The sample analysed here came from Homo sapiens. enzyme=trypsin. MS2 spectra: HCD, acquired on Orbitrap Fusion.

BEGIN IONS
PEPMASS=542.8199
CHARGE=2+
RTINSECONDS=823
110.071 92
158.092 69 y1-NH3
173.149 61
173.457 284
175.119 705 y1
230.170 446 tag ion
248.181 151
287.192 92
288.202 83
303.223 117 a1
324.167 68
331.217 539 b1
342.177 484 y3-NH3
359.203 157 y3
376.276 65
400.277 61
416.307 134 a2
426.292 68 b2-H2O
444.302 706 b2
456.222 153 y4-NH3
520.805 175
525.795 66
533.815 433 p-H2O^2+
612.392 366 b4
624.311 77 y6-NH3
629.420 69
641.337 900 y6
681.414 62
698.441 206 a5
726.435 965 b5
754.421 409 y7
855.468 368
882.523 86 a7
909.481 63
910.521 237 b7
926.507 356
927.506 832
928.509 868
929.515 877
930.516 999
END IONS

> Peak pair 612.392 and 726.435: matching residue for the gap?
The difference is 114.043, which corresponds to asparagine (N), residue mass 114.043.

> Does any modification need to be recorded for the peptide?
Yes, as follows: a TMT 6/10/11-plex tag on the N-terminus.

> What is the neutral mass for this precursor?
Using (m/z − 1.00728) × 2, the mass is 1083.625 Da.

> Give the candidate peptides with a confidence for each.
(tmt)-TLPANPSR
Est. probability: 99%

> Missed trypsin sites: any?
It has none.

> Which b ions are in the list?
b1, b2, b4, b5 and b7.

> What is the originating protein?
Sperm flagellar protein 2 (SPEF2, Q9C093), residues 480 to 487.

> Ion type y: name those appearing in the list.
y1, y3, y6 and y7.